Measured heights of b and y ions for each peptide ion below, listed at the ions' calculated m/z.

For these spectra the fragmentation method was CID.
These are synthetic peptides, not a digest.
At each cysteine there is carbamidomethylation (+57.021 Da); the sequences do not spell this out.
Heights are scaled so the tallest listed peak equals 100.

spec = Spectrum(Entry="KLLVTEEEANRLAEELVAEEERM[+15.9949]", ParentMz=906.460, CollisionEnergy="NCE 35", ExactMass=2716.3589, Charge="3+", peaks=[(278.197,0.14,"b5 2+"),(322.154,2.47,"y2"),(355.145,3.45,"y5 2+"),(355.270,3.45,"b3"),(407.239,0.27,"b7 2+"),(440.197,0.42,"y7 2+"),(451.197,9.64,"y3"),(454.339,8.44,"b4"),(507.279,0.45,"b9 2+"),(555.386,3.38,"b5"),(561.261,0.61,"y9 2+"),(564.301,0.75,"b10 2+"),(580.240,12.13,"y4"),(642.351,5.17,"b11 2+"),(661.301,0.61,"y11 2+"),(684.429,6.35,"b6"),(698.893,9.58,"b12 2+"),(709.282,27.91,"y5"),(734.412,15.64,"b13 2+"),(780.319,62.30,"y6"),(795.893,2.57,"y13 2+"),(798.933,20.89,"b14 2+"),(813.472,6.03,"b7"),(852.915,7.26,"y14 2+"),(863.455,42.19,"b15 2+"),(879.388,52.59,"y7"),(888.433,17.99,"y15 2+"),(919.997,61.96,"b16 2+"),(942.514,4.61,"b8"),(952.955,13.07,"y16 2+"),(969.531,100.00,"b17 2+"),(992.472,12.99,"y8"),(1005.049,57.32,"b18 2+"),(1013.551,3.24,"b9"),(1017.476,16.00,"y17 2+"),(1069.571,27.49,"b19 2+"),(1081.997,18.49,"y18 2+"),(1121.514,9.99,"y9"),(1127.594,2.24,"b10"),(1132.521,73.44,"y19 2+"),(1182.055,42.14,"y20 2+"),(1198.613,13.68,"b21 2+"),(1238.597,74.22,"y21 2+"),(1250.557,7.58,"y10"),(1276.664,28.30,"b22 2+"),(1283.695,1.62,"b11"),(1295.139,49.78,"y22 2+"),(1321.594,4.75,"y11"),(1396.779,1.43,"b12"),(1434.678,1.59,"y12"),(1467.817,2.46,"b13"),(1590.779,0.14,"y13"),(1596.859,0.84,"b14"),(1725.902,0.50,"b15"),(1775.859,0.06,"y15"),(1838.986,0.29,"b16"),(1938.054,0.06,"b17")])

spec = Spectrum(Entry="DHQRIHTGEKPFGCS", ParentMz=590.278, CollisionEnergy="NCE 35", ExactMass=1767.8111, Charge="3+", peaks=[(253.093,3.05,"b2"),(266.081,0.78,"y2"),(269.130,1.41,"b4 2+"),(323.102,1.70,"y3"),(348.163,0.36,"y6 2+"),(381.152,1.29,"b3"),(394.202,5.40,"b6 2+"),(441.195,1.93,"y8 2+"),(470.170,1.88,"y4"),(473.236,5.28,"b8 2+"),(491.719,3.94,"y9 2+"),(537.253,100.00,"b4"),(537.757,100.00,"b9 2+"),(560.248,9.44,"y10 2+"),(567.223,22.16,"y5"),(650.331,5.90,"b11 2+"),(650.337,5.90,"b5"),(695.318,7.84,"y6"),(758.870,7.90,"y13 2+"),(787.396,4.47,"b6"),(824.361,2.58,"y7"),(827.399,3.95,"y14 2+"),(881.382,6.01,"y8"),(888.443,0.70,"b7"),(945.465,2.38,"b8"),(982.430,6.62,"y9"),(1074.508,1.67,"b9"),(1119.489,0.37,"y10"),(1202.603,0.15,"b10"),(1232.573,0.16,"y11"),(1299.655,0.16,"b11")])

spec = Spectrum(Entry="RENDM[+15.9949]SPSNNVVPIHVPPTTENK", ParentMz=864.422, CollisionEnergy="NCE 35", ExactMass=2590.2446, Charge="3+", peaks=[(258.114,0.72,"b4 2+"),(261.156,2.81,"y2"),(286.151,0.87,"b2"),(345.177,0.95,"y6 2+"),(375.148,1.34,"b6 2+"),(390.198,1.61,"y3"),(400.194,1.62,"b3"),(443.237,2.38,"y8 2+"),(467.190,1.60,"b8 2+"),(491.246,2.82,"y4"),(511.767,7.20,"y9 2+"),(515.221,16.36,"b4"),(524.212,1.61,"b9 2+"),(568.309,3.21,"y10 2+"),(581.233,13.42,"b10 2+"),(592.294,5.41,"y5"),(616.835,24.71,"y11 2+"),(630.767,55.66,"b11 2+"),(662.256,27.64,"b5"),(666.370,11.30,"y12 2+"),(680.302,9.53,"b12 2+"),(689.346,3.15,"y6"),(715.904,5.17,"y13 2+"),(749.288,15.11,"b6"),(772.925,22.11,"y14 2+"),(785.370,21.20,"b14 2+"),(786.399,94.19,"y7"),(829.947,11.47,"y15 2+"),(846.341,100.00,"b7"),(853.899,20.18,"b15 2+"),(873.463,1.19,"y16 2+"),(885.468,18.69,"y8"),(903.434,49.98,"b16 2+"),(933.373,4.65,"b8"),(951.960,3.38,"b17 2+"),(1000.486,3.59,"b18 2+"),(1022.527,14.90,"y9"),(1039.023,30.03,"y19 2+"),(1047.416,2.71,"b9"),(1051.010,0.78,"b19 2+"),(1096.536,1.38,"y20 2+"),(1101.534,5.62,"b20 2+"),(1135.611,8.26,"y10"),(1153.558,5.86,"y21 2+"),(1166.055,19.02,"b21 2+"),(1218.079,2.27,"y22 2+"),(1223.077,8.33,"b22 2+"),(1232.663,69.68,"y11"),(1260.527,6.95,"b11"),(1331.732,9.90,"y12"),(1359.596,41.87,"b12"),(1430.800,1.43,"y13"),(1456.649,0.79,"b13"),(1569.733,7.14,"b14"),(1805.860,2.13,"b16")])

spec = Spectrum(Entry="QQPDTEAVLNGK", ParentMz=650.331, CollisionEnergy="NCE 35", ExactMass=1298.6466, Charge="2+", peaks=[(204.134,3.31,"y2"),(257.124,8.82,"b2"),(301.187,2.60,"y6 2+"),(318.177,10.33,"y3"),(354.177,1.59,"b3"),(416.232,0.48,"y8 2+"),(431.261,27.39,"y4"),(469.204,7.79,"b4"),(522.272,100.00,"y10 2+"),(530.330,12.63,"y5"),(570.252,1.09,"b5"),(586.301,6.04,"y11 2+"),(601.367,17.48,"y6"),(699.294,6.32,"b6"),(730.409,9.83,"y7"),(770.332,0.54,"b7"),(831.457,6.16,"y8"),(869.400,1.95,"b8"),(946.484,2.03,"y9"),(982.484,0.42,"b9"),(1043.537,50.78,"y10"),(1096.527,0.84,"b10"),(1153.548,3.82,"b11"),(1171.595,2.26,"y11")])

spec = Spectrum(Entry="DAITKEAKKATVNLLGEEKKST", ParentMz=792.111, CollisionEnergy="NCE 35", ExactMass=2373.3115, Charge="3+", peaks=[(265.153,0.43,"b5 2+"),(300.155,6.68,"b3"),(335.193,12.45,"y3"),(361.190,0.43,"y6 2+"),(365.193,2.63,"b7 2+"),(389.701,0.98,"y7 2+"),(401.203,13.21,"b4"),(429.240,4.46,"b8 2+"),(446.243,2.41,"y8 2+"),(463.287,13.61,"y4"),(493.287,4.49,"b9 2+"),(502.785,2.82,"y9 2+"),(528.806,13.13,"b10 2+"),(529.298,13.13,"b5"),(559.806,2.86,"y10 2+"),(579.330,10.47,"b11 2+"),(592.330,18.35,"y5"),(609.340,9.42,"y11 2+"),(628.864,33.16,"b12 2+"),(658.341,23.51,"b6"),(685.886,33.06,"b13 2+"),(695.383,15.14,"y13 2+"),(721.373,10.06,"y6"),(729.378,26.47,"b7"),(742.428,100.00,"b14 2+"),(759.430,29.91,"y14 2+"),(778.394,58.16,"y7"),(798.970,21.88,"b15 2+"),(823.478,12.59,"y15 2+"),(827.480,13.85,"b16 2+"),(857.473,11.81,"b8"),(858.996,20.84,"y16 2+"),(891.478,67.41,"y8"),(923.518,58.78,"y17 2+"),(956.523,70.16,"b18 2+"),(985.568,9.63,"b9"),(987.565,42.43,"y18 2+"),(1004.562,16.30,"y9"),(1020.570,98.10,"b19 2+"),(1038.089,77.66,"y19 2+"),(1056.605,9.20,"b10"),(1084.618,48.62,"b20 2+"),(1094.631,8.19,"y20 2+"),(1118.605,28.58,"y10"),(1128.134,4.24,"b21 2+"),(1130.150,0.20,"y21 2+"),(1157.652,4.19,"b11"),(1217.674,6.15,"y11"),(1256.721,7.44,"b12"),(1318.721,5.84,"y12"),(1370.764,1.55,"b13"),(1389.758,3.22,"y13"),(1483.848,2.38,"b14"),(1517.853,1.27,"y14"),(1596.932,1.45,"b15"),(1645.948,0.08,"y15"),(1653.953,0.38,"b16"),(1716.985,0.20,"y16")])

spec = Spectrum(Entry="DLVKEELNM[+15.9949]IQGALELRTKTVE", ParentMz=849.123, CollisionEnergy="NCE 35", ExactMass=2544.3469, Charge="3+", peaks=[(247.129,0.88,"y2"),(289.163,0.20,"y5 2+"),(293.166,0.46,"b5 2+"),(328.187,7.81,"b3"),(348.177,2.62,"y3"),(367.214,1.57,"y6 2+"),(414.229,1.20,"b7 2+"),(423.756,4.17,"y7 2+"),(456.282,3.30,"b4"),(471.251,3.65,"b8 2+"),(476.271,3.16,"y4"),(488.277,4.19,"y8 2+"),(544.768,18.27,"b9 2+"),(544.819,18.27,"y9 2+"),(577.319,7.31,"y5"),(580.338,6.26,"y10 2+"),(585.324,10.28,"b5"),(601.310,3.78,"b10 2+"),(608.848,13.22,"y11 2+"),(665.340,3.76,"b11 2+"),(672.878,13.50,"y12 2+"),(693.850,12.41,"b12 2+"),(714.367,17.00,"b6"),(729.369,13.99,"b13 2+"),(729.420,13.99,"y13 2+"),(733.420,14.03,"y6"),(785.911,4.64,"b14 2+"),(802.937,6.32,"y14 2+"),(850.432,0.22,"b15 2+"),(859.959,16.47,"y15 2+"),(916.501,29.03,"y16 2+"),(941.494,16.20,"b8"),(975.547,25.71,"y8"),(981.022,47.46,"y17 2+"),(985.025,11.27,"b17 2+"),(1035.549,10.20,"b18 2+"),(1045.544,100.00,"y18 2+"),(1088.529,34.94,"b9"),(1088.631,34.94,"y9"),(1099.596,56.84,"b19 2+"),(1109.591,65.67,"y19 2+"),(1150.120,4.42,"b20 2+"),(1159.125,20.91,"y20 2+"),(1159.668,20.91,"y10"),(1199.654,9.09,"b21 2+"),(1201.613,9.64,"b10"),(1215.667,1.08,"y21 2+"),(1216.690,30.25,"y11"),(1329.672,4.67,"b11"),(1344.748,12.83,"y12"),(1386.693,1.49,"b12"),(1457.730,5.43,"b13"),(1457.832,5.43,"y13"),(1570.815,1.16,"b14"),(1604.868,0.19,"y14"),(1699.857,1.09,"b15"),(1718.911,0.03,"y15"),(1812.941,0.31,"b16")])

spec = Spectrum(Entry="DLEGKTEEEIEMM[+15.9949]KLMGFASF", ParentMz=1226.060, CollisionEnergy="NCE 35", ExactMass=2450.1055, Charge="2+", peaks=[(358.161,1.76,"b3"),(415.182,1.35,"b4"),(471.224,2.28,"y4"),(528.245,5.26,"y5"),(543.277,8.75,"b5"),(637.293,1.44,"b11 2+"),(644.325,10.47,"b6"),(654.295,3.37,"y11 2+"),(659.286,11.39,"y6"),(772.370,11.11,"y7"),(773.368,21.52,"b7"),(775.359,3.60,"y13 2+"),(776.331,1.98,"b13 2+"),(840.379,2.44,"b14 2+"),(896.921,4.41,"b15 2+"),(900.465,40.43,"y8"),(902.410,25.59,"b8"),(904.401,3.21,"y15 2+"),(962.441,15.16,"b16 2+"),(1018.973,11.83,"y17 2+"),(1031.453,45.43,"b9"),(1047.483,59.13,"y18 2+"),(1047.500,59.13,"y9"),(1064.486,21.69,"b18 2+"),(1100.005,30.96,"b19 2+"),(1112.005,33.47,"y19 2+"),(1143.521,43.82,"b20 2+"),(1144.537,53.17,"b10"),(1168.547,100.00,"y20 2+"),(1178.541,32.62,"y10"),(1273.579,33.74,"b11"),(1307.583,46.22,"y11"),(1404.620,10.72,"b12"),(1420.667,27.20,"y12"),(1549.710,22.38,"y13"),(1551.655,31.71,"b13"),(1678.753,18.52,"y14"),(1679.750,28.08,"b14"),(1792.834,14.64,"b15"),(1807.795,11.66,"y15"),(1908.843,19.10,"y16"),(1923.875,22.14,"b16"),(1980.896,3.00,"b17")])

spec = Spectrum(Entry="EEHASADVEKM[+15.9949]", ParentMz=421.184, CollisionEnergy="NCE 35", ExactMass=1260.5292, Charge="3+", peaks=[(166.053,21.19,"y1"),(212.099,3.87,"y3 2+"),(261.633,88.82,"y4 2+"),(277.614,4.41,"b5 2+"),(294.148,40.82,"y2"),(313.132,7.21,"b6 2+"),(319.147,56.40,"y5 2+"),(354.665,12.45,"y6 2+"),(370.646,24.72,"b7 2+"),(396.151,5.47,"b3"),(398.181,23.66,"y7 2+"),(423.191,16.41,"y3"),(433.700,2.29,"y8 2+"),(467.188,15.11,"b4"),(484.701,6.57,"b9 2+"),(502.229,3.71,"y9 2+"),(522.259,100.00,"y4"),(548.749,22.27,"b10 2+"),(554.221,4.68,"b5"),(566.751,3.58,"y10 2+"),(625.258,10.25,"b6"),(637.286,52.25,"y5"),(708.323,2.10,"y6"),(740.285,23.83,"b7"),(839.353,1.51,"b8"),(968.396,1.46,"b9")])

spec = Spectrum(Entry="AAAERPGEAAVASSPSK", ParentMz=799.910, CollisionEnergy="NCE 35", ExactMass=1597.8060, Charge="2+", peaks=[(234.145,3.15,"y2"),(331.198,48.51,"y3"),(343.161,1.91,"b4"),(391.693,0.55,"b8 2+"),(409.224,0.11,"y9 2+"),(418.230,16.75,"y4"),(427.212,4.41,"b9 2+"),(462.730,8.36,"b10 2+"),(499.262,21.17,"b5"),(502.256,0.25,"y11 2+"),(505.262,16.35,"y5"),(512.265,11.40,"b11 2+"),(547.783,4.93,"b12 2+"),(550.783,1.13,"y12 2+"),(576.299,31.84,"y6"),(591.299,1.34,"b13 2+"),(596.315,2.12,"b6"),(628.833,31.52,"y13 2+"),(634.815,0.50,"b14 2+"),(653.337,3.05,"b7"),(675.367,11.19,"y7"),(683.341,1.19,"b15 2+"),(693.355,3.81,"y14 2+"),(726.857,1.16,"b16 2+"),(728.873,8.94,"y15 2+"),(746.404,8.25,"y8"),(764.392,4.92,"y16 2+"),(782.379,76.32,"b8"),(817.441,15.91,"y9"),(853.416,9.97,"b9"),(924.453,31.84,"b10"),(946.484,1.56,"y10"),(1003.505,2.07,"y11"),(1023.522,53.22,"b11"),(1094.559,55.91,"b12"),(1100.558,44.87,"y12"),(1181.591,33.81,"b13"),(1256.659,1.52,"y13"),(1268.623,100.00,"b14"),(1365.676,0.53,"b15"),(1385.702,0.44,"y14"),(1452.708,7.65,"b16"),(1456.739,0.54,"y15")])

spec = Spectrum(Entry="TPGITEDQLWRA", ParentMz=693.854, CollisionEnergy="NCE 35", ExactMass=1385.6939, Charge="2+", peaks=[(199.108,1.77,"b2"),(246.156,8.47,"y2"),(256.129,9.95,"b3"),(369.213,13.68,"b4"),(432.235,20.91,"y3"),(459.227,0.38,"y7 2+"),(470.261,3.84,"b5"),(509.751,3.20,"y8 2+"),(545.319,13.72,"y4"),(566.293,0.80,"y9 2+"),(594.804,2.48,"y10 2+"),(599.304,10.21,"b6"),(643.330,59.18,"y11 2+"),(649.330,63.23,"b11 2+"),(673.378,25.44,"y5"),(714.330,11.62,"b7"),(788.405,20.50,"y6"),(842.389,2.72,"b8"),(917.448,21.81,"y7"),(955.473,5.94,"b9"),(1018.495,100.00,"y8"),(1131.579,5.26,"y9"),(1141.552,4.49,"b10"),(1188.601,17.41,"y10"),(1285.654,0.28,"y11")])

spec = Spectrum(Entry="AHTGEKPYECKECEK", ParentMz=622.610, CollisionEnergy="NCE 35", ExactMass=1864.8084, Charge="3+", peaks=[(209.103,13.60,"b2"),(276.155,0.67,"y2"),(283.118,0.10,"y4 2+"),(310.151,2.91,"b3"),(347.165,0.38,"y5 2+"),(361.185,0.33,"b7 2+"),(427.181,7.84,"y6 2+"),(436.186,3.74,"y3"),(442.717,0.47,"b8 2+"),(491.702,0.23,"y7 2+"),(496.215,2.97,"b5"),(507.238,1.94,"b9 2+"),(565.229,6.16,"y4"),(573.234,1.80,"y8 2+"),(587.253,9.80,"b10 2+"),(621.760,0.17,"y9 2+"),(651.301,1.74,"b11 2+"),(685.808,10.06,"y10 2+"),(693.324,2.65,"y5"),(715.822,2.04,"b12 2+"),(721.363,0.48,"b7"),(750.329,3.12,"y11 2+"),(778.840,45.41,"y12 2+"),(795.837,1.77,"b13 2+"),(829.363,100.00,"y13 2+"),(853.354,5.18,"y6"),(860.359,10.65,"b14 2+"),(884.426,2.51,"b8"),(982.397,2.01,"y7"),(1013.469,1.42,"b9"),(1145.460,0.94,"y8"),(1173.499,0.15,"b10"),(1242.513,3.44,"y9"),(1370.608,0.12,"y10")])